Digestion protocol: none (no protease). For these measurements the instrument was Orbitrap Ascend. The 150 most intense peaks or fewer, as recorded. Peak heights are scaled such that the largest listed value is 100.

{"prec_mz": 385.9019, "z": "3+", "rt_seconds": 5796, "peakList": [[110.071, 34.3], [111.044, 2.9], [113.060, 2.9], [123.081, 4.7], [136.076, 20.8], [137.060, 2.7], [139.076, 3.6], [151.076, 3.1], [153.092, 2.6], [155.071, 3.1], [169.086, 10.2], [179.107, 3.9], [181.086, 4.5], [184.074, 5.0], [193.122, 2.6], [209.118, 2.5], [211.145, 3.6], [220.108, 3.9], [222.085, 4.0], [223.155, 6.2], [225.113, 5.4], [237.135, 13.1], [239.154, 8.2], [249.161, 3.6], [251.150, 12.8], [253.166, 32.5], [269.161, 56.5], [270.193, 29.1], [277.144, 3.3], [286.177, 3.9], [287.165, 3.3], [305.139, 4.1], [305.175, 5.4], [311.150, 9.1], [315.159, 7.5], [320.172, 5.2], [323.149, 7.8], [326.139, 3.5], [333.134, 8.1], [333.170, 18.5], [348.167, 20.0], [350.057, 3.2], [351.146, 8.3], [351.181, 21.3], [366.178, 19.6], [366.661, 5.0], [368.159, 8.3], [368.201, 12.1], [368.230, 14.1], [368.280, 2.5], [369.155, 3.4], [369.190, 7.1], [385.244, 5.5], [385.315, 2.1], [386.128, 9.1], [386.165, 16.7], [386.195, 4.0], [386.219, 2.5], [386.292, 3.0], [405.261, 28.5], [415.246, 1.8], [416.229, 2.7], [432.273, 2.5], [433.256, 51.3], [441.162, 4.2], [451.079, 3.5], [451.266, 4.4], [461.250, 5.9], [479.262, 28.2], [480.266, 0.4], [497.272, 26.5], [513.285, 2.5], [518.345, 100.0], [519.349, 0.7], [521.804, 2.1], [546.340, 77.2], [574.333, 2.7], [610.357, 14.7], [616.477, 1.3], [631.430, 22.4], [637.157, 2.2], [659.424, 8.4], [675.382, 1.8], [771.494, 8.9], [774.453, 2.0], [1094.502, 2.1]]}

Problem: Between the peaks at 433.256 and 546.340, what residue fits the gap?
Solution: gap=113.084; residue=leucine or isoleucine (L/I); residue mass=113.084

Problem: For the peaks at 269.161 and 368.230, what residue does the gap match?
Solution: Gap of 99.069 observed, consistent with residue mass 99.068 for valine (V).

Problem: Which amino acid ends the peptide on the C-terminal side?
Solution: L/I, that is, leucine or isoleucine.

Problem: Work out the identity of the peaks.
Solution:
m/z 110.071: H immonium
m/z 136.076: Y immonium
m/z 237.135: int. VH
m/z 251.150: y2-18
m/z 253.166: b2-17
m/z 269.161: y2
m/z 270.193: b2
m/z 320.172: int. RY
m/z 348.167: int. EVH-18
m/z 366.178: int. EVH
m/z 368.230: y3
m/z 405.261: a3
m/z 415.246: b3-18
m/z 416.229: b3-17
m/z 433.256: b3
m/z 479.262: y4-18
m/z 480.266: y4-18 M+1
m/z 497.272: y4
m/z 518.345: a4
m/z 519.349: a4 M+1
m/z 521.804: y8^2
m/z 546.340: b4
m/z 610.357: y5
m/z 631.430: a5
m/z 659.424: b5

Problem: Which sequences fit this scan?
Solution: LRYLLEVHL - 99%

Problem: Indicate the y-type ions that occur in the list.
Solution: y2, y3, y4, y5 and y8.

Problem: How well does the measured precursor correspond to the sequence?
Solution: The calculated m/z is 385.9010, so the error is +2.3 ppm.